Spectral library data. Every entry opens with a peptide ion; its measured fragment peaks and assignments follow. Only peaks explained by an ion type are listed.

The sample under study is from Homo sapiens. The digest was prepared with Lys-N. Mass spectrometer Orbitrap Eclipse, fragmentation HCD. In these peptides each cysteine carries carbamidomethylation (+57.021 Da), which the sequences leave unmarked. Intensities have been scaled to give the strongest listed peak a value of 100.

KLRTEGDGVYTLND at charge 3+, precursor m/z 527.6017
134.045	20	y1
136.075	100	immonium Y
187.144	12	TL-CO internal
215.139	6	TL internal
228.135	7	LN internal
230.079	11	y2-H2O
231.060	30	y2-NH3
248.086	35	y2
344.143	6	y3-NH3
429.228	14	b8^2+
478.760	56	b9^2+
551.286	6	b10-H2O^2+
560.293	30	b10^2+
601.811	38	b11-H2O^2+
610.813	23	b11^2+
800.426	16	b7
857.448	26	b8
928.518	18	a9
956.516	48	b9
1119.574	9	b10
1202.623	11	b11-H2O
Confidence in the match: near certain

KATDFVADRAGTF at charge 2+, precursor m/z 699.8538
120.080	8	immonium F
166.086	5	y1
172.144	3	a2
182.129	7	b2-H2O
183.113	10	b2-NH3
200.139	24	b2
217.080	3	TD internal
267.133	3	y2
283.177	3	b3-H2O
301.186	8	b3
364.150	5	TDF internal
398.204	6	b4-H2O
399.188	4	b4-NH3
416.213	24	b4
435.185	3	ATDF internal
502.761	4	b9^2+
535.286	4	a5
545.268	4	b5-H2O
551.292	26	y5
563.278	7	b5
566.791	3	b11^2+
617.315	11	b12^2+
634.355	7	a6
662.347	12	b6
666.321	15	y6
690.847	26	precursor-H2O^2+
691.345	27	precursor-NH3^2+
733.382	3	b7
737.356	70	y7
836.424	61	y8
848.413	4	b8
983.493	78	y9
1098.520	43	y10
1181.557	8	y11-H2O
1182.543	4	y11-NH3
1199.566	100	y11
1252.584	6	y12-H2O
1270.604	76	y12
Confidence in the match: near certain

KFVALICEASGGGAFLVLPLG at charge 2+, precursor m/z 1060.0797
120.081	40	immonium F
189.124	9	y2
286.176	100	y3
399.261	27	y4
559.362	14	b5
645.831	13	b13^2+
672.445	18	b6
681.346	18	b14^2+
754.888	15	b15^2+
1032.535	10	b9
1361.685	23	b14
1508.774	8	b15
1621.858	11	b16
1720.931	9	b17
1833.985	12	b18
Confidence in the match: near certain

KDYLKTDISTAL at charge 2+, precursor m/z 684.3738
132.102	51	y1
136.075	59	immonium Y
203.139	95	y2
226.117	40	b2-H2O
244.129	64	b2
407.191	46	b3
432.727	43	b7^2+
492.285	35	a4
502.273	39	b4-H2O
520.276	71	b4
583.303	38	b10^2+
618.828	50	b11^2+
848.461	43	y8
864.445	64	b7
977.527	100	b8
1165.619	57	b10
Confidence in the match: near certain